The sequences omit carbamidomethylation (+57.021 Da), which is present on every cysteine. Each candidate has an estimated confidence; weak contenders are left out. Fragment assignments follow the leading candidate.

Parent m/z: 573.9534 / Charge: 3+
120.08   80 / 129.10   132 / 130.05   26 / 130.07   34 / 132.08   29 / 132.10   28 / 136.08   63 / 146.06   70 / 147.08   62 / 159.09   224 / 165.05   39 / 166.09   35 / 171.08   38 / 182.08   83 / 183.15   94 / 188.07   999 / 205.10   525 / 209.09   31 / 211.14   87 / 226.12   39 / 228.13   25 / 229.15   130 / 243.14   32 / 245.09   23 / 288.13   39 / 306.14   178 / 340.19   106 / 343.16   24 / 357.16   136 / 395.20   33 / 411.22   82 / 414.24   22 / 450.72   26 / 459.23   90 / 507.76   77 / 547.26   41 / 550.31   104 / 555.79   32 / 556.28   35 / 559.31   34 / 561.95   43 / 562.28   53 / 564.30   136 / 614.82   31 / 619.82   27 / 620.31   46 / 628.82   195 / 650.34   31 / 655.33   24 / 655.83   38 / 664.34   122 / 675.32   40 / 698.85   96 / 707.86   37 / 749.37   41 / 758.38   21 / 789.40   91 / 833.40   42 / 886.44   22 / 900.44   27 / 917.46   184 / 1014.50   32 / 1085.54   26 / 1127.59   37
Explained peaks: [(205.10, "y1 +W"), (306.14, "y2 +T"), (789.40, "b6"), (395.20, "b6++"), (917.46, "b7 +Q"), (459.23, "b7++"), (507.76, "b8++ +P"), (1127.59, "b9 +L"), (564.30, "b9++"), (628.82, "b10++ +E"), (664.34, "b11++ +A"), (707.86, "b12++ +S"), (758.38, "b13++ +T"), (288.13, "y2-H2O"), (226.12, "b2-NH3"), (450.72, "b7-NH3++"), (555.79, "b9-NH3++"), (619.82, "b10-H2O++"), (620.31, "b10-NH3++"), (655.33, "b11-H2O++"), (655.83, "b11-NH3++"), (698.85, "b12-H2O++"), (749.37, "b13-H2O++"), (183.15, "PL-CO internal"), (211.14, "PL internal"), (243.14, "LE internal"), (340.19, "PLE internal"), (411.22, "PLEA internal"), (547.26, "QRFD internal"), (120.08, "Imm-F"), (159.09, "Imm-W")]
Possible peptides:
  NKQRFDQPLEASTW	near certain, 98%
Modified residues: none
Molecular formula: C76H114N22O24
Theoretical neutral mass: 1718.8376 Da
Precursor error: +0.4 ppm
Matched intensity: 53%
Organism: Homo sapiens
Residues the ladder does not order: N1-D6

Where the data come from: This one is from Homo sapiens. Proteins were cut into peptides with chymotrypsin. The peptide ions were fragmented by HCD; the mass spectrometer was Q Exactive.